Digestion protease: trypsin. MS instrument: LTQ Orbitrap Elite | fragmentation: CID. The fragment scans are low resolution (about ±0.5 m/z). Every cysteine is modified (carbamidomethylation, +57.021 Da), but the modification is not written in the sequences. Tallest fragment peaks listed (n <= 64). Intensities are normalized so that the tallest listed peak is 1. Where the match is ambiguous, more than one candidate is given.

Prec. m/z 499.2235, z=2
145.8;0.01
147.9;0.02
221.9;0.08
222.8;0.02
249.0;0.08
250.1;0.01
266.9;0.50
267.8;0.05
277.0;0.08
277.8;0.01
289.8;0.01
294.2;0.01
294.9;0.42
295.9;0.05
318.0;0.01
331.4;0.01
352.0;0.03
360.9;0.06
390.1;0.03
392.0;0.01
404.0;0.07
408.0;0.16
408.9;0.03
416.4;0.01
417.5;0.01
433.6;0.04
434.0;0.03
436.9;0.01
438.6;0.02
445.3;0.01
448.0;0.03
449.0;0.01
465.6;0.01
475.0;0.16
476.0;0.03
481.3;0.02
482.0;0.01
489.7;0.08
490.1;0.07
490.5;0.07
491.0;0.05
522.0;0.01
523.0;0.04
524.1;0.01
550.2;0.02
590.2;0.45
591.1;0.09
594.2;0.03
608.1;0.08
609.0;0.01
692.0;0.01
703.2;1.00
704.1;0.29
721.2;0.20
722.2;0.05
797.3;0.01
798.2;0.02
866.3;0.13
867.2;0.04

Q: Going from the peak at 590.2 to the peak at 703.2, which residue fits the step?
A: Delta = 113.0; match: leucine or isoleucine (L/I) (residue mass 113.1).

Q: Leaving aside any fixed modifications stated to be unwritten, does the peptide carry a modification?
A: No, none.

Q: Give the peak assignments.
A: 404.0 -> y3; 475.0 -> y4; 590.2 -> y5; 703.2 -> y6; 352.0 -> y6++; 866.3 -> y7; 433.6 -> y7++; 294.9 -> b2; 408.0 -> b3; 523.0 -> b4; 594.2 -> b5; 277.0 -> b2-H2O; 390.1 -> b3-H2O; 266.9 -> a2; 490.1 -> p-H2O++; 408.9 -> b3 isotope; 476.0 -> y4 isotope; 524.1 -> b4 isotope; 591.1 -> y5 isotope; 704.1 -> y6 isotope; 867.2 -> y7 isotope

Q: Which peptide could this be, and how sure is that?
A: MYLDANDR
Confidence in the match: confident

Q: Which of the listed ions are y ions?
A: y3, y4, y5, y6 and y7.